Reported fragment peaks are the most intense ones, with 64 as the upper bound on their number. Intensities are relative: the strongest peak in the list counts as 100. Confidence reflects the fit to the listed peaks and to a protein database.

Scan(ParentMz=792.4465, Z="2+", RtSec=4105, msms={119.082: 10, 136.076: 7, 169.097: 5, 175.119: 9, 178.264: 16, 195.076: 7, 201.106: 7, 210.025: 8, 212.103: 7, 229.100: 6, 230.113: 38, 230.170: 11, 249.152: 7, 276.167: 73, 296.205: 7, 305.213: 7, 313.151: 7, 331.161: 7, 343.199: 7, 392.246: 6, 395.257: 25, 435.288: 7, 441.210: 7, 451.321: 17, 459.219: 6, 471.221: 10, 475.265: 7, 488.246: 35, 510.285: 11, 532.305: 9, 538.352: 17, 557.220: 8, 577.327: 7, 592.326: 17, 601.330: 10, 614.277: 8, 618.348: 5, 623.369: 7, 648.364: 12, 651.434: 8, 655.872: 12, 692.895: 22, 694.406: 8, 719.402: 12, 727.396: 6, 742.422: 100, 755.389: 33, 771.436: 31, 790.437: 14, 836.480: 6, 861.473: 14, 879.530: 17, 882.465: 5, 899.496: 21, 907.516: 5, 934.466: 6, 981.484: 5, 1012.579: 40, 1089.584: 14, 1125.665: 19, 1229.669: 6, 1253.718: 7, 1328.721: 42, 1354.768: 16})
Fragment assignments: 175.119 y1, 276.167 y2, 488.246 y4, 601.330 y5, 771.436 y7, 899.496 y8, 1012.579 y9, 1125.665 y10, 1253.718 y11, 1354.768 y12, 230.113 b2, 331.161 b3, 459.219 b4, 471.221 y4-NH3, 882.465 y8-NH3, 212.103 b2-H2O, 313.151 b3-H2O, 441.210 b4-H2O, 343.199 int TQI
Assignment: TQTQILQGLIPDTR [99%]
Modified residues: none
Theoretical neutral mass: 1582.8679 Da
Measured neutral mass: 1582.878 Da

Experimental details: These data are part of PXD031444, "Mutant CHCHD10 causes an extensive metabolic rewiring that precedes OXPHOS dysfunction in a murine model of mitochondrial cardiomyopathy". The sample is from Mus musculus. The digesting enzyme was trypsin. The fragmentation method was HCD, and the measurements were made on Orbitrap Fusion Lumos.